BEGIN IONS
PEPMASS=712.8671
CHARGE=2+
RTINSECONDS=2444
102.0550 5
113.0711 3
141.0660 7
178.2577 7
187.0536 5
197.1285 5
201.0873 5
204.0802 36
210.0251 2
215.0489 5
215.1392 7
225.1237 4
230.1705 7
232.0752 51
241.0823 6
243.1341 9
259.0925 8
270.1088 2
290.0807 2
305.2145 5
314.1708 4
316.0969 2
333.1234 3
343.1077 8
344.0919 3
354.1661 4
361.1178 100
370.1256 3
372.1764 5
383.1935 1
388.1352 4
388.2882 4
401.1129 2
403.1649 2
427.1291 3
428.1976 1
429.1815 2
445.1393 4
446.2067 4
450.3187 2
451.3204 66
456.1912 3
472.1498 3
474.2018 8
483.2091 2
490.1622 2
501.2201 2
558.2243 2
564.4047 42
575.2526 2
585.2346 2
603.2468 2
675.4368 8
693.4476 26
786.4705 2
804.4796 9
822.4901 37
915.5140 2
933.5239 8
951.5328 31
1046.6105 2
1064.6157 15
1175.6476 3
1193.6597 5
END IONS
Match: C[Carbamidomethyl]AELEEELK[TMTpro] [99%]
Modified residues: carbamidomethylation on C1 and a TMTpro tag on K9
Mass error: +0.5 ppm
Matched intensity: 86%
Source protein: Tropomyosin alpha-1 chain (Tpm1, P58771)
Species: Mus musculus
Order taken from the database: C1-A2
Fragment ions:
ion	m/z
b3	361.1178
y1	451.3204
b2	232.0752
y2	564.4047
y4	822.4901
a2	204.0802
y5	951.5328
y3	693.4476
y6	1064.6157
y4-H2O	804.4796
int(EL)	243.1341
y5-H2O	933.5239
b3-H2O	343.1077
b4	474.2018
y3-H2O	675.4368
int(EE)	259.0925
int(EL-CO)	215.1392
int(EE-H2O)	241.0823
cleaved tag	305.2145
int(ELE)	372.1764
y7	1193.6597
imm(E)	102.0550
int(AE)	201.0873
int(EL-H2O)	225.1237
a4	446.2067
int(EEE)	388.1352
int(AEL)	314.1708
int(ELE-H2O)	354.1661
a3	333.1234
b4-H2O	456.1912
int(EEE-H2O)	370.1256
y7-H2O	1175.6476
b5	603.2468
b5-H2O	585.2346
int(ELEE)	501.2201
y6-H2O	1046.6105
a5	575.2526

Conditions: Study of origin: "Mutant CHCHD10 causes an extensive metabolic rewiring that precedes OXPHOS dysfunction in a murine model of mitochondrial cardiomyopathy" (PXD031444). The sample was prepared from Mus musculus. Sample conditions: material: heart. The proteins underwent trypsin digestion. MS instrument: Orbitrap Fusion Lumos | fragmentation: HCD.